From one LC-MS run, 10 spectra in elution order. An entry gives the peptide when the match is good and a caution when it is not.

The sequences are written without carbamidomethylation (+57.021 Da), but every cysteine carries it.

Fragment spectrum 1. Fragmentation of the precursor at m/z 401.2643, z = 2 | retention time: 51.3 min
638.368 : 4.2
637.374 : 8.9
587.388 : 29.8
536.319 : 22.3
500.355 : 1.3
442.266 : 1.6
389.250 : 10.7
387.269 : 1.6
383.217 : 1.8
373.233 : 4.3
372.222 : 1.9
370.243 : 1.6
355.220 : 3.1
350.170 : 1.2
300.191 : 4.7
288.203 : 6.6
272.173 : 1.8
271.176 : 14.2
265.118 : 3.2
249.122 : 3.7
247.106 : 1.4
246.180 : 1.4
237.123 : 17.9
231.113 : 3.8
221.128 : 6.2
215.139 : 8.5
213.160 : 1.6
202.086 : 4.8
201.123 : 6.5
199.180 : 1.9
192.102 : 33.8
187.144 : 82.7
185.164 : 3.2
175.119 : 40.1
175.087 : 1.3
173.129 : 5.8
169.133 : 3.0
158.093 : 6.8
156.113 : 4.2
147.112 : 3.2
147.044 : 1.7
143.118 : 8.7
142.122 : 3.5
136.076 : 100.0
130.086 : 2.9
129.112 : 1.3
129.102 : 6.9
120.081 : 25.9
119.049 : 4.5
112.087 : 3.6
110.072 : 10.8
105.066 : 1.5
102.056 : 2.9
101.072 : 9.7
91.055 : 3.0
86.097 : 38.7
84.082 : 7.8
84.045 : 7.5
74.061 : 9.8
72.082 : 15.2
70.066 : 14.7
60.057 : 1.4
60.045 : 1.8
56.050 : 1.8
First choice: TISLVIR (70%) / none of these (30%)
Peak assignments:
60.045 → immonium S
72.082 → immonium V
74.061 → a1
86.097 → immonium L/I
112.087 → immonium R-NH3
129.112 → immonium R
158.093 → y1-NH3
175.119 → y1
187.144 → a2
215.139 → b2
271.176 → y2-NH3
288.203 → y2
300.191 → internal SLV
370.243 → y3-NH3
387.269 → y3
500.355 → y4
587.388 → y5

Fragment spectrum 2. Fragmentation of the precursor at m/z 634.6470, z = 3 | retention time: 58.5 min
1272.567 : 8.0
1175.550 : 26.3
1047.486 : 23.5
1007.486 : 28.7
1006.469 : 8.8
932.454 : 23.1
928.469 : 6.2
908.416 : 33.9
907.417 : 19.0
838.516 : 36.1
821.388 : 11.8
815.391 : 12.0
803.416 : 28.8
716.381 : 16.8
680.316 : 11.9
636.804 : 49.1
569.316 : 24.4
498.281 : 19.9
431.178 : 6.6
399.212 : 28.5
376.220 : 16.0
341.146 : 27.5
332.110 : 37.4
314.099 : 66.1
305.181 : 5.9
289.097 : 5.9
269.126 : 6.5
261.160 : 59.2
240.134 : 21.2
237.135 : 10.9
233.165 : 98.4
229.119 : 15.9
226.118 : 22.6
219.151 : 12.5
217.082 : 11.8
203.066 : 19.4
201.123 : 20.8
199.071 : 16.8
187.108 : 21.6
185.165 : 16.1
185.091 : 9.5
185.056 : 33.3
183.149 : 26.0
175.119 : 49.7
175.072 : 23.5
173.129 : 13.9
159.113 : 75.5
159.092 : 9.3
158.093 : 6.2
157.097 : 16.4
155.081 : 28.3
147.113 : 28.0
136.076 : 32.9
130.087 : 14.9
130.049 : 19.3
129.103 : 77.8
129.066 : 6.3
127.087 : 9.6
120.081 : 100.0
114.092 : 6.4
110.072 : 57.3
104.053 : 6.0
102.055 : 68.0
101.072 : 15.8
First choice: SVACQTDLVIESTDHVK (80%) / none of these (20%)
Peak assignments:
101.072 → immonium Q
102.055 → immonium E
110.072 → immonium H
129.103 → y1-H2O
130.087 → y1-NH3
147.113 → y1
159.113 → a2
187.108 → b2
240.134 → b3-H2O
815.391 → y7
928.469 → y8
Likely also present: DSEVLSPGADESFAVSHR (3+), giving y1 175.119, b2 203.066, b3 332.110, y3 399.212, b4 431.178, y4 498.281, y5 569.316, y6 716.381, y7 803.416, y8 932.454, y9 1047.486, y11 1175.550

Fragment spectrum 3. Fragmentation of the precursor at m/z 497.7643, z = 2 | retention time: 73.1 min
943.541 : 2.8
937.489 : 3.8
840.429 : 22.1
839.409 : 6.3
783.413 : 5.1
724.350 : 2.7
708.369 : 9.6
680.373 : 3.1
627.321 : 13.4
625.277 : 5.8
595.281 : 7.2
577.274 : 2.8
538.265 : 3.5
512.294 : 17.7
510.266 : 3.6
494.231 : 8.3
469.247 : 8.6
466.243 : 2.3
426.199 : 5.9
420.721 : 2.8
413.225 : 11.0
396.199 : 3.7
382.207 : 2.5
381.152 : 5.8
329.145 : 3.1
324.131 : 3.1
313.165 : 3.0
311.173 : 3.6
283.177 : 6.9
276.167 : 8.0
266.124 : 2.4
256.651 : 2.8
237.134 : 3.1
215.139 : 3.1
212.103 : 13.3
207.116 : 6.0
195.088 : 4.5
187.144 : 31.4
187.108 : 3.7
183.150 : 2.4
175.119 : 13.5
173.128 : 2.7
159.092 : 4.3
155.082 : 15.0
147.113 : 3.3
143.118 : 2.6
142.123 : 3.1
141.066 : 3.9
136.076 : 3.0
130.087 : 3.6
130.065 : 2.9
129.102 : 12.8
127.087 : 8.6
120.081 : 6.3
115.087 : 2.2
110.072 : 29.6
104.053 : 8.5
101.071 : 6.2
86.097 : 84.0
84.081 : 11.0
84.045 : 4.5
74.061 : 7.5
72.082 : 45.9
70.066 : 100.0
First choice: not identified

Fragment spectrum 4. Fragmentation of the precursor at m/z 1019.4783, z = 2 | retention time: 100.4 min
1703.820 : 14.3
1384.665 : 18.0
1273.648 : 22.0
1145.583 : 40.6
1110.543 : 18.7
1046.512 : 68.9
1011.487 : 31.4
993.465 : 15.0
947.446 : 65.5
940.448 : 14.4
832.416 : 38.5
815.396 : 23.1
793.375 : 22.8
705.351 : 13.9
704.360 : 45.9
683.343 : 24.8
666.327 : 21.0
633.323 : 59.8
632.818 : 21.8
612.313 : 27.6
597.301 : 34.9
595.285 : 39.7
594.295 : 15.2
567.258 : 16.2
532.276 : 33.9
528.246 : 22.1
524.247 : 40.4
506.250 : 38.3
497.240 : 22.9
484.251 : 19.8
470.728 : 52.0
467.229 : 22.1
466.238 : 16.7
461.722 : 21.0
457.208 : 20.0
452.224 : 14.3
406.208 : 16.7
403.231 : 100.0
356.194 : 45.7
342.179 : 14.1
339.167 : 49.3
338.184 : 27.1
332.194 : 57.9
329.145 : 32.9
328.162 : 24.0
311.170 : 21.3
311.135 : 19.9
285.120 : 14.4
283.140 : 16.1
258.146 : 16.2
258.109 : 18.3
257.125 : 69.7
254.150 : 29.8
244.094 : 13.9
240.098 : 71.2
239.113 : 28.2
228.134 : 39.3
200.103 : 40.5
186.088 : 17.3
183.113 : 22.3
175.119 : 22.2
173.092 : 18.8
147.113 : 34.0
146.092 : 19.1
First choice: AEGAAPQRANM(+15.99)GSWQEYR (80%) / none of these (20%)
Peak assignments:
173.092 → a2
175.119 → y1
240.098 → b3-H2O
258.109 → b3
311.135 → b4-H2O
329.145 → b4
338.184 → y2
467.229 → y3
497.240 → b6
595.285 → y4

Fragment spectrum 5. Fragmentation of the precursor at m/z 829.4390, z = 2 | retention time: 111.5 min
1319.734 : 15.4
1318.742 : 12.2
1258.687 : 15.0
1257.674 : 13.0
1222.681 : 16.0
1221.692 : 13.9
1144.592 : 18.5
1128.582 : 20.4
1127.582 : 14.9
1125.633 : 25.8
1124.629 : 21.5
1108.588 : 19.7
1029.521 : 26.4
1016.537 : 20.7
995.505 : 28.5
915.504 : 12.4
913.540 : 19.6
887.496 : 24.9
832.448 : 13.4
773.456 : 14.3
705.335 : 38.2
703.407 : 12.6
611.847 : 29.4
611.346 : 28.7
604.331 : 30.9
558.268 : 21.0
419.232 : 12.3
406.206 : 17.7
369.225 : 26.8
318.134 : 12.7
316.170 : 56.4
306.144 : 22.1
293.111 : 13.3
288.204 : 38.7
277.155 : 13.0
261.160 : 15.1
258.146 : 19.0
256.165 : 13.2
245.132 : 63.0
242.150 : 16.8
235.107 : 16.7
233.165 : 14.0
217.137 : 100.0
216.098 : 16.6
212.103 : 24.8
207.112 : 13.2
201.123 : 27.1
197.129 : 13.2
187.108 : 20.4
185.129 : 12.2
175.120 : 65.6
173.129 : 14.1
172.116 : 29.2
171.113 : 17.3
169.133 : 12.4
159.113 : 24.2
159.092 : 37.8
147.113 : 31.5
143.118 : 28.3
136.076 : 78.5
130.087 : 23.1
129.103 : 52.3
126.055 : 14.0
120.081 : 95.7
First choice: MLAAYLYEVSQLEK (99%)
Cleavages seen: 8 of 13
Taxon: Felis catus
Order not fixed by the main ion series: M1-L2, A4-Y5, S10-E13
Peak assignments:
129.103 → y1-H2O
130.087 → y1-NH3
136.076 → immonium Y
147.113 → y1
217.137 → a2
245.132 → b2
256.165 → internal LAA
258.146 → y2-H2O
306.144 → internal AAY
316.170 → b3
419.232 → internal LAAY
604.331 → y5
703.407 → y6
832.448 → y7
995.505 → y8
1108.588 → y9
Likely also present: SVYAHFPINVVIQENGSLVEIR (3+), giving y1 175.120, b2 187.108, y2 288.204, b5 558.268, b6 705.335, y7 773.456, y8 887.496, y9 1016.537, b9 1029.521, b10 1128.582, y10 1144.592, y11 1257.674

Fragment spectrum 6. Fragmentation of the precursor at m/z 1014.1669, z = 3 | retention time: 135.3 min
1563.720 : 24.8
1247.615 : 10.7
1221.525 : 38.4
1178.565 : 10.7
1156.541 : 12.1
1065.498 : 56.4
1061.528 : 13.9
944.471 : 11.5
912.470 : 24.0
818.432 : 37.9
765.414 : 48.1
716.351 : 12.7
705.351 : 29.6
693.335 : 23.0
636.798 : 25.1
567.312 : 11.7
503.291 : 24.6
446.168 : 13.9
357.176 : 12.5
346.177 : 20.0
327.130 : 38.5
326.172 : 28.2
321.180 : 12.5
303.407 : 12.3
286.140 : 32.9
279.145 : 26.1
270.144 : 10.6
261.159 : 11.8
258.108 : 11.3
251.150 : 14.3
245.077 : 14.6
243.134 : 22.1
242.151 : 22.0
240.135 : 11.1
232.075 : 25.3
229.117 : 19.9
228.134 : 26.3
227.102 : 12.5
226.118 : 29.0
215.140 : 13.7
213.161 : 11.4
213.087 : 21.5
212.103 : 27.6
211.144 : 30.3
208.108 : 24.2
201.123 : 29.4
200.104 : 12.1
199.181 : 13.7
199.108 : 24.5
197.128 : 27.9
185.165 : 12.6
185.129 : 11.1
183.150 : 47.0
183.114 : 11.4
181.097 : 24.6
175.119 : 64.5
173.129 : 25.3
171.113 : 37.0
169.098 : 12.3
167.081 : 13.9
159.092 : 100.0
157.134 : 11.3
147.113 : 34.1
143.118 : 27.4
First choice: EGNPNDPIDLLWLGTASTMATSASSHLNK (55%) / none of these (45%)
Peak assignments:
147.113 → y1
159.092 → immonium W
261.159 → y2
944.471 → y9
1065.498 → b10
1178.565 → b11
1247.615 → y12
1563.720 → y16

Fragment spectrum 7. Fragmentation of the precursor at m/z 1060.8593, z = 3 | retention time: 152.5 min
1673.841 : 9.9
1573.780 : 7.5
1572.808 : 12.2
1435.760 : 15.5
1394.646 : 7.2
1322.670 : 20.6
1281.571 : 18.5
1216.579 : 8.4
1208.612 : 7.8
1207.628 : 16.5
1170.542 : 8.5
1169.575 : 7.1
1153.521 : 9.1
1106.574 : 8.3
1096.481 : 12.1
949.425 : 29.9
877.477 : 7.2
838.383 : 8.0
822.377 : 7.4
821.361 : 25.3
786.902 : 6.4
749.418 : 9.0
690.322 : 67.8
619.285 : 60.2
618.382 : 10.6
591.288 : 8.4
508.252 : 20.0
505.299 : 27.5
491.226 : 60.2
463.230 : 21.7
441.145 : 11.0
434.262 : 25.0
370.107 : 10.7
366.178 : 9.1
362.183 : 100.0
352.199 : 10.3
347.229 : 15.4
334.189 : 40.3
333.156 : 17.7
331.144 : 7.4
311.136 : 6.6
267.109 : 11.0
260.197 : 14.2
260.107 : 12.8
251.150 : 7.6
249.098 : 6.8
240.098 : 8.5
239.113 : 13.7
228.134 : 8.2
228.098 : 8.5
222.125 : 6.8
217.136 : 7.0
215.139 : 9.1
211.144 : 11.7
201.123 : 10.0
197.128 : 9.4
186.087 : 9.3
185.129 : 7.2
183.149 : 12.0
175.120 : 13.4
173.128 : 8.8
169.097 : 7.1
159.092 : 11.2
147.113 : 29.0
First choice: (-17.03)-QLHEQAMQFGQLLTHLDTTQQMIASSLK (99%)
Cleavages seen: 24 of 27
Taxon: Felis catus
Order not fixed by the main ion series: Q1-H3, T19-Q20
Peak assignments:
147.113 → y1
173.128 → internal SL-CO
185.129 → internal IA
186.087 → internal GQ
197.128 → a2
201.123 → internal SL
215.139 → internal LT
239.113 → internal TH
249.098 → internal HE-H2O
251.150 → internal LH
260.107 → internal MQ
260.197 → y2
267.109 → internal HE
331.144 → internal QAM
333.156 → internal QFG
334.189 → a3
347.229 → y3
352.199 → internal LTH
362.183 → b3
366.178 → internal HLD
434.262 → y4
463.230 → a4
491.226 → b4
505.299 → y5
508.252 → internal LHEQ
591.288 → a5
618.382 → y6
619.285 → b5
690.322 → b6
749.418 → y7
786.902 → y14++
821.361 → b7
877.477 → y8
949.425 → b8
1096.481 → b9
1106.574 → y10
1153.521 → b10
1207.628 → y11
1216.579 → b21++
1281.571 → b11
1322.670 → y12
1394.646 → b12
1435.760 → y13
1572.808 → y14
1673.841 → y15

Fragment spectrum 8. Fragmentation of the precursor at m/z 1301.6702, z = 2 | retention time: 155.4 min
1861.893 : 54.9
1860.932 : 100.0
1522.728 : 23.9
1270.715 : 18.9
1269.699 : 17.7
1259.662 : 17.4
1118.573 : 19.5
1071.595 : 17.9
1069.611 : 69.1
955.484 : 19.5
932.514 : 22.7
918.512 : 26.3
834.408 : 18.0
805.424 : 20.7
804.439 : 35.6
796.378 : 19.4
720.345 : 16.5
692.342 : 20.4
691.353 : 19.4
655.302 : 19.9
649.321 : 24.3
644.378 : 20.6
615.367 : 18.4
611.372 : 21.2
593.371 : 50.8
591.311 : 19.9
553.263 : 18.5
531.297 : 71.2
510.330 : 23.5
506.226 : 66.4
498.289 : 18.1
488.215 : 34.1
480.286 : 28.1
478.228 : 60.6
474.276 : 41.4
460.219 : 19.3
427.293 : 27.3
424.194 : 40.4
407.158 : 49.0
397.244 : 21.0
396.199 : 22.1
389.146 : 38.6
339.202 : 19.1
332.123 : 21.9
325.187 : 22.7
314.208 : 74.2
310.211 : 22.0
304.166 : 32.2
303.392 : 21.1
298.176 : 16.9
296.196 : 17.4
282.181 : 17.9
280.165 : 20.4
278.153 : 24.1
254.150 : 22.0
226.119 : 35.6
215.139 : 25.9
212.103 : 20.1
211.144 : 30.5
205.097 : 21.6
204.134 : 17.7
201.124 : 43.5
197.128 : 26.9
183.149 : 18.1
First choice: SLLLTTIPQIGSMEWSETLQNLK (90%)
Cleavages seen: 7 of 22
Taxon: Felis catus
Order not fixed by the main ion series: S1-L2, T5-I7, P8-I10, G11-E14, S16-K23
Peak assignments:
201.124 → b2
296.196 → b3-H2O
314.208 → b3
427.293 → b4
510.330 → b5-H2O
611.372 → b6-H2O
932.514 → y8
1118.573 → y9
1522.728 → y13
1860.932 → y16

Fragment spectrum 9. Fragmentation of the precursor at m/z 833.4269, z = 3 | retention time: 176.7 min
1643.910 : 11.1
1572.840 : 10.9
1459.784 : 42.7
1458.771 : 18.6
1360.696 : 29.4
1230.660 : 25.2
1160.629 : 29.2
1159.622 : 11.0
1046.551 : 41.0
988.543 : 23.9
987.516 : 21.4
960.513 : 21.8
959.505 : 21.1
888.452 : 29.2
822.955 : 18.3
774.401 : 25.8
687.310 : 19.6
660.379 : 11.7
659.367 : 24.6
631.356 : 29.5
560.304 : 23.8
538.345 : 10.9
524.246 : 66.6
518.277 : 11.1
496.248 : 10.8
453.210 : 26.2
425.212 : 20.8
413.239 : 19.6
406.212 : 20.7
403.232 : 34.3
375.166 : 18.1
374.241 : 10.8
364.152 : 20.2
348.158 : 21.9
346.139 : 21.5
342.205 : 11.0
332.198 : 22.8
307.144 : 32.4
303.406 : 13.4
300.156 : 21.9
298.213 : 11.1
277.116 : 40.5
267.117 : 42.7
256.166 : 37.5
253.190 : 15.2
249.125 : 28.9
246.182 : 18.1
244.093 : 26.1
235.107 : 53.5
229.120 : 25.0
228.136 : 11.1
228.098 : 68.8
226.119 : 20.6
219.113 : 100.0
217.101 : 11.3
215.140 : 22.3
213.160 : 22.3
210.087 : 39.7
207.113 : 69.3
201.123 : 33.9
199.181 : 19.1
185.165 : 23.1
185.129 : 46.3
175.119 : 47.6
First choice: no peptide assigned

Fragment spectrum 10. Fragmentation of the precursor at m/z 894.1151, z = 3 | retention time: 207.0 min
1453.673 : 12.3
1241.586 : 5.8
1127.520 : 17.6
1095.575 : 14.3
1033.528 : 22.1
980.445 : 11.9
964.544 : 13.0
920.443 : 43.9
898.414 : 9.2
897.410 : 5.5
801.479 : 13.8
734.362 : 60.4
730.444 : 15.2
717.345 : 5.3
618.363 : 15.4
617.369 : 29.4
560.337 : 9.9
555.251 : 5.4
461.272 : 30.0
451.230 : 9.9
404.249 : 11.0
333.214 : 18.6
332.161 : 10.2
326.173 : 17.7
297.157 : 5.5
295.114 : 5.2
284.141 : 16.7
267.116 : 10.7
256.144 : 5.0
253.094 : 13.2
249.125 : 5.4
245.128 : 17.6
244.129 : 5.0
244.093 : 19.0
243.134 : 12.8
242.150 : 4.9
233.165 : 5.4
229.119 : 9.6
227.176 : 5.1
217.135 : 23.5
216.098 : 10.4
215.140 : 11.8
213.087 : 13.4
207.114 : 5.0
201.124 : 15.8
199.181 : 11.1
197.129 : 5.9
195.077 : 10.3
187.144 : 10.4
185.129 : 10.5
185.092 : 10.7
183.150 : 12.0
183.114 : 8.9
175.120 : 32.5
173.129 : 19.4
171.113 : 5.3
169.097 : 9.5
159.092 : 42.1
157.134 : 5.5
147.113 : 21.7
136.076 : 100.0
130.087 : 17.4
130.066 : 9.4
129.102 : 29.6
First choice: TTFFGGNSLSMIDYLIWPWFER (60%) / none of these (40%)
Peak assignments:
136.076 → immonium Y
159.092 → immonium W
175.120 → y1
185.092 → b2-H2O
332.161 → b3-H2O
451.230 → y3
734.362 → y5
920.443 → y6
1033.528 → y7

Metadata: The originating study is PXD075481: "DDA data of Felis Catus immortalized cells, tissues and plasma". In terms of species, the sample is from Felis catus. Conditions of this sample: material: brain tissue; health: healthy. The proteins underwent trypsin digestion. The instrument in this experiment was Q Exactive HF; ions were fragmented by HCD.